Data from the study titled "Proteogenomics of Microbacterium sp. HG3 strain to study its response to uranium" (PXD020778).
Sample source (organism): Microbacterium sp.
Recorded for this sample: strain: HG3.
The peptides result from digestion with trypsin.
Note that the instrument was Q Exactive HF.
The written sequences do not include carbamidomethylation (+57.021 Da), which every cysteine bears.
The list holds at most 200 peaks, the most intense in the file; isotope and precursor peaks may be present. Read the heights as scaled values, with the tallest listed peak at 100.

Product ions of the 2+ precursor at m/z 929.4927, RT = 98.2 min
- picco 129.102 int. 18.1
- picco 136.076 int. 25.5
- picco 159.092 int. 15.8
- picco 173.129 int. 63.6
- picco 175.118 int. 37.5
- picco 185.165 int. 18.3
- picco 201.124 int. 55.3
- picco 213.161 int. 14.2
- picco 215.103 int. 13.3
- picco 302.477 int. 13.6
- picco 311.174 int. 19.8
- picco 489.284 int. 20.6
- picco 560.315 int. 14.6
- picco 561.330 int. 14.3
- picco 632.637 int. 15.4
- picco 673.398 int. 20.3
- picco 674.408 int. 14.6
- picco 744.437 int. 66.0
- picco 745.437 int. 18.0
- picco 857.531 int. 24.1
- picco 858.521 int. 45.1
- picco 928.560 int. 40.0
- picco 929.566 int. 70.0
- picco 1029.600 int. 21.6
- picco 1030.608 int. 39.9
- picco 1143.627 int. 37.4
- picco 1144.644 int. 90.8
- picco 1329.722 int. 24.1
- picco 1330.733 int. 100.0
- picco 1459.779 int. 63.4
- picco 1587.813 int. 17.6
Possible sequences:
  SLAGAEWNTAIALASAGVR: high, 99%
Modifications: none | Elemental formula: C81H132N24O26 | Theoretical neutral mass: 1856.9745 Da | Mass error: -1.9 ppm | Matched intensity: 43% | Backbone bonds with an ion: 10 of 18 | Stretches of unproven order: S1-L2, A3-E6, T9-A10, S15-V18
Assignments:
744.437,y8
173.129,a2
201.124,b2
175.118,y1
1143.627,y12
857.531,y9
1329.722,y13
1029.600,y11
489.284,y5
673.398,y7
311.174,b4-H2O
745.437,y8 iso1
159.092,Imm-W
674.408,y7 iso1
560.315,y6